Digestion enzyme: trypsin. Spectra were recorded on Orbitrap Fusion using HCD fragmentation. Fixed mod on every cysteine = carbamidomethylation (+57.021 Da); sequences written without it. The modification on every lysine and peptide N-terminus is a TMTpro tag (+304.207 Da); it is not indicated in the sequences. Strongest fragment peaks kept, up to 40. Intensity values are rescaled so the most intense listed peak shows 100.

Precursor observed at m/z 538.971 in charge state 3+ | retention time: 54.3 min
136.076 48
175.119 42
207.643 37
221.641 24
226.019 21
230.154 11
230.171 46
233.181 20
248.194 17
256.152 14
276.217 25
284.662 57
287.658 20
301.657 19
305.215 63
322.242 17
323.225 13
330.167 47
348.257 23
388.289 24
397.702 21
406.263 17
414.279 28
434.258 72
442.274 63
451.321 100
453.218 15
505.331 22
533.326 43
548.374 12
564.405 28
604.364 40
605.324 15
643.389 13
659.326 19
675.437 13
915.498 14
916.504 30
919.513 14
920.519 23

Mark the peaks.
451.321 = y1 +K, 564.405 = y2 +L, 442.274 = b1 +H, 221.641 = b1^2, 301.657 = b2^2 +C, 659.326 = b3 +G, 330.167 = b3^2, 675.437 = y3-NH3, 453.218 = b5-H2O^2, 414.279 = a1, 136.076 = imm Y, 305.215 = intact tag

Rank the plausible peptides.
HCGYTQLK, 0.95

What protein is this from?
Ubiquitin carboxyl-terminal hydrolase 54 (Usp54, Q6IE24), residues 538 to 545.